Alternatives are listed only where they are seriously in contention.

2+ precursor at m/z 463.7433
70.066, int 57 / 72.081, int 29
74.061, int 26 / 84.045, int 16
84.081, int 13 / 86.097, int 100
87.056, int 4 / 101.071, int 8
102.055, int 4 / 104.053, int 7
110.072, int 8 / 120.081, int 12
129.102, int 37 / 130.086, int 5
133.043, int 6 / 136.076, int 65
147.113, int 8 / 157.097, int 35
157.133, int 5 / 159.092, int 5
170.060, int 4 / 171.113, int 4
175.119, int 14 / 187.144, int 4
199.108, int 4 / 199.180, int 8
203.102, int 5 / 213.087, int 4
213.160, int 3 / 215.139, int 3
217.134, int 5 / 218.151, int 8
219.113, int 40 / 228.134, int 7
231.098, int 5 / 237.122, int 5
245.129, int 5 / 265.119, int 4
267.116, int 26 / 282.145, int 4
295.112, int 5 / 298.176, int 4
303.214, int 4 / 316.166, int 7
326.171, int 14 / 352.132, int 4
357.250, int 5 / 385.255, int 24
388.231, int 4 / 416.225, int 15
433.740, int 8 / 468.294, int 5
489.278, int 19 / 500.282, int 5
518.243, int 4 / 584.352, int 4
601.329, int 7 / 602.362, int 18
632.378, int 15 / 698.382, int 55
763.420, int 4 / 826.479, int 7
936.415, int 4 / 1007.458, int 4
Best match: YMGIPFAK (likely)
Precursor neutral mass: 925.472 Da
Peak identities: 70.066 [immonium P]; 84.081 [immonium K-NH3]; 86.097 [immonium L/I]; 104.053 [immonium M]; 120.081 [immonium F]; 129.102 [y1-H2O]; 130.086 [y1-NH3]; 136.076 [immonium Y]; 147.113 [y1]; 218.151 [y2]; 267.116 [a2]; 295.112 [b2]; 316.166 [int. PFA]; 352.132 [b3]; 632.378 [y6]; 763.420 [y7]

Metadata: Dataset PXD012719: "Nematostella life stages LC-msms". The sample was sourced from Nematostella vectensis. Cleaved with trypsin. Instrument: Q Exactive. The software merged each recognised isotope cluster into one peak at charge 1.